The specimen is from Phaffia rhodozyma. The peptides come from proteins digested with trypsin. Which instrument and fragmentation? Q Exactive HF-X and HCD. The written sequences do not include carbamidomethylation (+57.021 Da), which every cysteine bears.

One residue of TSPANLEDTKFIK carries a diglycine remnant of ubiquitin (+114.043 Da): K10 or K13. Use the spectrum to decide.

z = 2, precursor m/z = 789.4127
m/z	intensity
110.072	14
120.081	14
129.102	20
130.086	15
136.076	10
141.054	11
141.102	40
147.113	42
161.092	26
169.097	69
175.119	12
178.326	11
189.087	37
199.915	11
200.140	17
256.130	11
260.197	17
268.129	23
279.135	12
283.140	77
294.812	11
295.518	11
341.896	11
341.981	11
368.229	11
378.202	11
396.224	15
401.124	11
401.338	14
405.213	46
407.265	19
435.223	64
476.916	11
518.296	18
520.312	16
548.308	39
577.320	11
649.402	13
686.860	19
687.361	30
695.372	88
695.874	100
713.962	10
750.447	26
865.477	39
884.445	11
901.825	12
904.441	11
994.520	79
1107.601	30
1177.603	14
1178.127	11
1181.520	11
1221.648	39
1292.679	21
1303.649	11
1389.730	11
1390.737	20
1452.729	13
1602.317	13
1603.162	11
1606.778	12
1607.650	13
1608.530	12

Looking at y1 at 147.113, y2 at 260.197 and y3 at 407.265, the match is with K10, not with K13. The location is K10: TSPANLEDTK[+114.0429]FIK.

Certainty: 99%
Fragment annotation: 120.081 is imm. F; 129.102 is y1-H2O; 130.086 is y1-NH3; 147.113 is y1; 161.092 is a2; 189.087 is b2; 256.130 is int SPA; 260.197 is y2; 268.129 is b3-H2O; 283.140 is int PAN; 396.224 is int PANL; 407.265 is y3; 649.402 is y4; 686.860 is y11-NH3++; 687.361 is y11-NH3++ M+1; 695.372 is y11++; 695.874 is y11++ M+1; 750.447 is y5; 865.477 is y6; 994.520 is y7; 1107.601 is y8; 1221.648 is y9; 1292.679 is y10; 1389.730 is y11